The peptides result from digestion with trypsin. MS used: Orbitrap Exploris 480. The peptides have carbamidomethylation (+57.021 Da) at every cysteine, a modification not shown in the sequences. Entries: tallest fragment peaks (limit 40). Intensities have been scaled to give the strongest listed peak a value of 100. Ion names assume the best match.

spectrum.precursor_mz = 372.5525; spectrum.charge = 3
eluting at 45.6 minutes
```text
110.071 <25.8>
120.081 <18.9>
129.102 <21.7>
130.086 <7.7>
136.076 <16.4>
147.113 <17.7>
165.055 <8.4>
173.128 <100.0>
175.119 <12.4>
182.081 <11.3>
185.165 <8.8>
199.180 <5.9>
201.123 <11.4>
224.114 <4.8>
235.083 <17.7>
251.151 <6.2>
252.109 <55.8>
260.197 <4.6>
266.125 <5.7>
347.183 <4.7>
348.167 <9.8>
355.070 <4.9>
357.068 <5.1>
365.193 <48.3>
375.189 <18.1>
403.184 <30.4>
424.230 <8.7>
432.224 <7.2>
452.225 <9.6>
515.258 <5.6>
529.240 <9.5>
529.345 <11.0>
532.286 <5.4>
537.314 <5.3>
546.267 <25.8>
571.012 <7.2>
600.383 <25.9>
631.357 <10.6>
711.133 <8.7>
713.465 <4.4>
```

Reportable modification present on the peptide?
No modification to report.

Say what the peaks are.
{"110.07": "immonium H", "175.12": "y1", "266.13": "b3", "375.19": "a4", "403.18": "b4", "529.35": "y4", "600.38": "y5", "713.47": "y6"}

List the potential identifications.
HGAHIAQLLR (prob. 99%)

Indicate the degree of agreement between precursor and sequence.
The error is -0.3 ppm relative to the theoretical m/z of 372.5526.

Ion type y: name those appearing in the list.
y1, y4, y5 and y6.